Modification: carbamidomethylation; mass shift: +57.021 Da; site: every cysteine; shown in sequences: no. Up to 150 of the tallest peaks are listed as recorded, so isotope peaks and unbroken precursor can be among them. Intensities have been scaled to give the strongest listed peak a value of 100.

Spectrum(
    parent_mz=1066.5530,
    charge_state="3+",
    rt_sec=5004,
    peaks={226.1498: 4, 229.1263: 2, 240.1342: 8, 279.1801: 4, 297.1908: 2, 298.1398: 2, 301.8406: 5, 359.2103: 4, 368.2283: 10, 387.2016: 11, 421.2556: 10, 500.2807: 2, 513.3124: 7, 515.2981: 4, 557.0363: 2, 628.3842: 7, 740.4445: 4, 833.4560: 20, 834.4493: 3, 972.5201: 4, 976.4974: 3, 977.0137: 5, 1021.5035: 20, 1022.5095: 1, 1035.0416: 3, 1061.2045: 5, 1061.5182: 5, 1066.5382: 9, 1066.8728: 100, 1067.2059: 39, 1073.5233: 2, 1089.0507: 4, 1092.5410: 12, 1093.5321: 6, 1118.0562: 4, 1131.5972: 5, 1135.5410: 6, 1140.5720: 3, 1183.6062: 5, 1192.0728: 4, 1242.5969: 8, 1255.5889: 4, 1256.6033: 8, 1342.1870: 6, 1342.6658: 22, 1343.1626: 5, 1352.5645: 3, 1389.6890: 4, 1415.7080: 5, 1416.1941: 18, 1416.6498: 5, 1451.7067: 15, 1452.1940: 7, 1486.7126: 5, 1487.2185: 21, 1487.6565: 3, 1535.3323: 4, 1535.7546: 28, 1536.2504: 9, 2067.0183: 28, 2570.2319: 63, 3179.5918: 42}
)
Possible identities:
* KPAAFISTISDDRGQELLYAGMPISDVFR 90%
Monoisotopic mass: 3196.6227 Da
Explained intensity: 37%
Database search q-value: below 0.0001
Protein match: ATP citrate synthase (acl1, A0A8S8ZNB4)
Organism: Sordaria macrospora
Precursor neutral mass: 3196.637 Da
Order taken from the database: K1-P2, S7-D11, R13-L18, G21-M22, P23-D26, V27-R29
Peaks accounted for: 226.15 = b2, 240.13 = PAA internal, 279.18 = b3-H2O, 297.19 = b3, 368.23 = b4, 387.20 = PAAF internal, 421.26 = y3, 500.28 = b10-NH3++, 515.30 = b5, 628.38 = b6, 833.46 = y7, 976.50 = y17++, 1021.50 = y9, 1022.51 = y9 M+1, 1066.54 = prec+++, 1089.05 = b20++, 1092.54 = y10, 1131.60 = b11, 1255.59 = y11, 1342.19 = y24++, 1415.71 = y25++, 1486.71 = y27++, 2067.02 = y18, 2570.23 = y23

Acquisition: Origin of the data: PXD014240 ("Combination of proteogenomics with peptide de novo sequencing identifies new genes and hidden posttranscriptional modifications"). The origin of the sample is Sordaria macrospora. Sample details: strain: R19027 (wild type); genotype: wild type; genome: PRJNA391581; material: mycelium; time: 7 days; medium: BMM liquid medium; method: trypsin digestion, pH 8. Enzyme: trypsin.